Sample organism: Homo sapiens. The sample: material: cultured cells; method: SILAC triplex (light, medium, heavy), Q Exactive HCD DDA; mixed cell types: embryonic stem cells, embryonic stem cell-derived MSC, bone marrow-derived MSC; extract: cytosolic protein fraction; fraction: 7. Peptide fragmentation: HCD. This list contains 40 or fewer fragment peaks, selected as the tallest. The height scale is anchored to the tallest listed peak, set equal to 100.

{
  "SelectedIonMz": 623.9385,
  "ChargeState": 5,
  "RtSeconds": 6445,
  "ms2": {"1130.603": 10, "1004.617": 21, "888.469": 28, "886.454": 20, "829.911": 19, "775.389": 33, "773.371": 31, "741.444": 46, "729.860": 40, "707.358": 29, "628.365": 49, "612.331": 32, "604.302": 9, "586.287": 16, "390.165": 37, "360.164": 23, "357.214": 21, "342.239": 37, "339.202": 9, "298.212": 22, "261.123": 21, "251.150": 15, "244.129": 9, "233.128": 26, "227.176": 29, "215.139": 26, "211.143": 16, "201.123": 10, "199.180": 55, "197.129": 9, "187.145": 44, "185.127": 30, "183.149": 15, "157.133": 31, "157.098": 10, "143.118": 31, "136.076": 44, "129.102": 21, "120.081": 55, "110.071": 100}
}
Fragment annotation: y3 360.164; y6 707.358; y12^2 729.860; y13^2 773.371; y14^2 829.911; y15^2 886.454; b6 628.365; b7 741.444; b10 1130.603; int(IP-CO) 183.149; int(IT-CO) 187.145; int(IT-H2O) 197.129; int(II-CO) 199.180; int(LS) 201.123; int(IP) 211.143; int(IT) 215.139; int(II) 227.176; int(PY-CO) 233.128; int(LH) 251.150; int(PY) 261.123; int(PYE) 390.165; Imm-H 110.071; Imm-F 120.081; Imm-Y 136.076
Suggested sequence: KGELSIIPYEITLLSPC[+57.0215]LHMLPHLHFG
Probability correct: 0.90
Mods: carbamidomethylation on C17
Calculated mass: 3114.6399 Da
Precursor error: +5.2 ppm
Intensity explained: 68%
Backbone bonds with an ion: 9 of 26
Protein: Lysine--tRNA ligase (KARS1, Q15046)
Position in protein: 193-219
Protein's organism: Homo sapiens
Order not fixed by the main ion series: K1-I6, P8-E10, I11-T12, P16-L21, P22-L24, H25-G27